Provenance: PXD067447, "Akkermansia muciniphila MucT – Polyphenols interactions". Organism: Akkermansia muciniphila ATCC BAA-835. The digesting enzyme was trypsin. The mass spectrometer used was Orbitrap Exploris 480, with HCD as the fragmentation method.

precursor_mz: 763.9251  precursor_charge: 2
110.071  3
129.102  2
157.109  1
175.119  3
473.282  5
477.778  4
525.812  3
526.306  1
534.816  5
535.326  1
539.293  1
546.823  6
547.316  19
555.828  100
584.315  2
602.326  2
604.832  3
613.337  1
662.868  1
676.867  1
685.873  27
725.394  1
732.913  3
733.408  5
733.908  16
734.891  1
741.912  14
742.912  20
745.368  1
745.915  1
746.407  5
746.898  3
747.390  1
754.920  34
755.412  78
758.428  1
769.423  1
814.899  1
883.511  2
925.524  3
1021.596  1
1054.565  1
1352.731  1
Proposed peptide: TTVDPVRREQGIR [99%]
PTMs: none
Theoretical neutral mass: 1525.8325 Da
Matched intensity: 68%
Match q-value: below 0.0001
From protein: Uncharacterized protein (Amuc_1910, B2UNK8)
Protein positions: 332-344
Measured neutral mass: 1525.836 Da
Identified fragments:
110.071  3 <?>
129.102  2 <?>
157.109  1 <y1-18>
175.119  3 <y1>
473.282  5 <y4>
477.778  4 <?>
525.812  3 <?>
526.306  1 <?>
534.816  5 <?>
535.326  1 <?>
539.293  1 <?>
546.823  6 <y9-18^2+>
547.316  19 <y9-17^2+>
555.828  100 <y9^2+>
584.315  2 <y5-18>
602.326  2 <y5>
604.832  3 <y10-17^2+>
613.337  1 <y10^2+>
662.868  1 <?>
676.867  1 <b12^2+>
685.873  27 <?>
725.394  1 <?>
732.913  3 <?>
733.408  5 <?>
733.908  16 <?>
734.891  1 <?>
741.912  14 <?>
742.912  20 <?>
745.368  1 <?>
745.915  1 <?>
746.407  5 <?>
746.898  3 <?>
747.390  1 <?>
754.920  34 <prec-18^2+>
755.412  78 <prec-17^2+>
758.428  1 <y6>
769.423  1 <b7>
814.899  1 <?>
883.511  2 <?>
925.524  3 <b8>
1021.596  1 <?>
1054.565  1 <b9>
1352.731  1 <b12>